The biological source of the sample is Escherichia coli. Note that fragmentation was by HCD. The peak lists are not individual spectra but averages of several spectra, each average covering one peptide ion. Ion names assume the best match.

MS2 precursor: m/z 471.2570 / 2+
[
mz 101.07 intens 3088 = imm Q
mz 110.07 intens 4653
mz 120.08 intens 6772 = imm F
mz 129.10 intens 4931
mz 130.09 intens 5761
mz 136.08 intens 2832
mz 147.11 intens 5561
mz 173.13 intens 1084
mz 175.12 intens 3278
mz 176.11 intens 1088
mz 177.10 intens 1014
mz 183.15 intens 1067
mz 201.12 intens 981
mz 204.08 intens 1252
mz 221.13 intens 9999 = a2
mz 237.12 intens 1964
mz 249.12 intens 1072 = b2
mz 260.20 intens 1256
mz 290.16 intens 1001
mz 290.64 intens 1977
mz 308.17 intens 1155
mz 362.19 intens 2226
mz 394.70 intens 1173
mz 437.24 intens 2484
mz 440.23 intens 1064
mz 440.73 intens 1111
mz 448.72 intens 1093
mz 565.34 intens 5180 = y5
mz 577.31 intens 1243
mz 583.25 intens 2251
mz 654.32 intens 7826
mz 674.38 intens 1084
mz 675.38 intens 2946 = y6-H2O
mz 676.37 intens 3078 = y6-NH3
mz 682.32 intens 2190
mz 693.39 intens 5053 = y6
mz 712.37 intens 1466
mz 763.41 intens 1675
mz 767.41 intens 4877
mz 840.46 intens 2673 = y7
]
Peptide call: TFQPSVLK + a sodium ion in place of a proton (+21.982 Da) (site open)
Reliability: fairly high, 90%
Source protein: Large ribosomal subunit protein bL34 (rpmH, P0A7P5)
Residues: 4-11
Protein's organism: Escherichia coli